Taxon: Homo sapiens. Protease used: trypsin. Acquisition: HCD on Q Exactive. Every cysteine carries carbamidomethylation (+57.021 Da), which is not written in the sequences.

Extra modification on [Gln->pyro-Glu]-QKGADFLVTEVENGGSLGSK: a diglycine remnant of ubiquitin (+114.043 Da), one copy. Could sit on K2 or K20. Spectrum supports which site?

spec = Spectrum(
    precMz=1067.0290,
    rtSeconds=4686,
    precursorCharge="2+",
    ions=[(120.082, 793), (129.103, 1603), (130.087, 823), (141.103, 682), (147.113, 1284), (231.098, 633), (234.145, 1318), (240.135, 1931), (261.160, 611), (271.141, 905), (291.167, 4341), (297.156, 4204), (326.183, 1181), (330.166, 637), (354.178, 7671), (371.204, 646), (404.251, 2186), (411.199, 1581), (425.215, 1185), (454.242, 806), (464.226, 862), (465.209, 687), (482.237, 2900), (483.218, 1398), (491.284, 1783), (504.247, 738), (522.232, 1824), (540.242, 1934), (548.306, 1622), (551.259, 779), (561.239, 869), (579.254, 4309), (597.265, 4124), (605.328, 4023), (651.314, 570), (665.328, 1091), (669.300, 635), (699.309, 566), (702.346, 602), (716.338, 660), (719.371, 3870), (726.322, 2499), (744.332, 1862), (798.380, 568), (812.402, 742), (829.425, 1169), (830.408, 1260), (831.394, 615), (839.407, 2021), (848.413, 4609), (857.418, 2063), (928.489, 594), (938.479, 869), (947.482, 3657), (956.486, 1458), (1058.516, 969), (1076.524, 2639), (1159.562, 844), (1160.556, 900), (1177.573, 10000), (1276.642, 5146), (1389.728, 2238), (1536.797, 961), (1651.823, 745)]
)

It is on K2, making the peptide [Gln->pyro-Glu]-QK[GG]GADFLVTEVENGGSLGSK. b2 at 354.178, y12 at 1177.573 and y13 at 1276.642: consistent with K2, not with K20.

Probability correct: 0.99
Assigned peaks: F immonium (120.082) | y1-H2O (129.103) | y1-NH3 (130.087) | y1 (147.113) | internal TE (231.098) | y2 (234.145) | internal FL (261.160) | y3 (291.167) | a2 (326.183) | internal VTE (330.166) | b2 (354.178) | internal K[GG]GA (371.204) | y4 (404.251) | b3 (411.199) | a4 (454.242) | b4-H2O (464.226) | b4-NH3 (465.209) | b4 (482.237) | y5 (491.284) | y6 (548.306) | b5-H2O (579.254) | b5 (597.265) | y7 (605.328) | y8-NH3 (702.346) | a6 (716.338) | y8 (719.371) | b6-H2O (726.322) | b6 (744.332) | a7 (829.425) | y9-H2O (830.408) | y9-NH3 (831.394) | b7-H2O (839.407) | y9 (848.413) | b7 (857.418) | a8 (928.489) | b8-H2O (938.479) | y10 (947.482) | b8 (956.486) | precursor-NH3^2 (1058.516) | y11 (1076.524) | y12-H2O (1159.562) | y12-NH3 (1160.556) | y12 (1177.573) | y13 (1276.642) | y14 (1389.728) | y15 (1536.797) | y16 (1651.823)